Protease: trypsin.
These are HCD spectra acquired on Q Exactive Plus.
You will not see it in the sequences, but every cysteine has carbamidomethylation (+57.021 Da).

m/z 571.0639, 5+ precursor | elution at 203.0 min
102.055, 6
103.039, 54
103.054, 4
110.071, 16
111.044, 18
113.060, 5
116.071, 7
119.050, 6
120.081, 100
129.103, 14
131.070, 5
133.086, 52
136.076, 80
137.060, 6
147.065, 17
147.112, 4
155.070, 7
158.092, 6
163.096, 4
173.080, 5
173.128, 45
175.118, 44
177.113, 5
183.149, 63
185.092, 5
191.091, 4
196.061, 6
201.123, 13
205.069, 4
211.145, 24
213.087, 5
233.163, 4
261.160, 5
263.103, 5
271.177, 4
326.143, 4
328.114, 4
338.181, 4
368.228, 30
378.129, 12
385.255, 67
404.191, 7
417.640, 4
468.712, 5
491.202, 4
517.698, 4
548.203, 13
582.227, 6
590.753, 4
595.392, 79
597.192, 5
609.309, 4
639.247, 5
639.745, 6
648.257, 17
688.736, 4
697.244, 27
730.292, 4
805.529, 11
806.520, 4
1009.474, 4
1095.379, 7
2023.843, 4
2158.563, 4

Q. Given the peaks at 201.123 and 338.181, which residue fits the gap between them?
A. The residue matching the gap of 137.058 is histidine (H), residue mass 137.059.

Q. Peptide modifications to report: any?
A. Yes, as follows: phosphorylation on S6.

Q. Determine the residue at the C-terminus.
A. Arginine (R).

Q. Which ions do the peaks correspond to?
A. y1 (175.12), y3 (385.26), y5 (595.39), y7 (805.53), b2 (201.12), b3 (338.18), b5 (609.31), b8²⁺ (517.70), b11²⁺ (697.24), y1-NH3 (158.09), y2-NH3 (271.18), y3-NH3 (368.23), b7-H3PO4²⁺ (404.19), b8-H3PO4²⁺ (468.71), b11-H3PO4²⁺ (648.26), b11-NH3²⁺ (688.74), a2 (173.13), internal PL-CO (183.15), internal DP-CO (185.09), internal PL (211.15), internal DP (213.09), internal LF-CO (233.16), internal LF (261.16), internal FD (263.10), internal DDP (328.11), internal FDD (378.13), immonium E (102.06), immonium H (110.07), immonium F (120.08), immonium Y (136.08)

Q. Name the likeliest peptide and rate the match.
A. TVHRDS[Phospho]EEEDDYLFDDPLPIPLR (confidence 99%)

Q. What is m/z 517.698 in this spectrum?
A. m/z 517.698 is labelled b8²⁺, which refers to the first 8 residues (TVHRDSEE), charge 2+.

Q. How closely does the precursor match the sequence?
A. The calculated m/z equals 571.0623; accordingly, the error equals +2.9 ppm.

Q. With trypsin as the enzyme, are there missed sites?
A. 1 (after R4).

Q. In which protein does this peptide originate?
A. Protein artemis (DCLRE1C, Q96SD1), residues 380 to 402.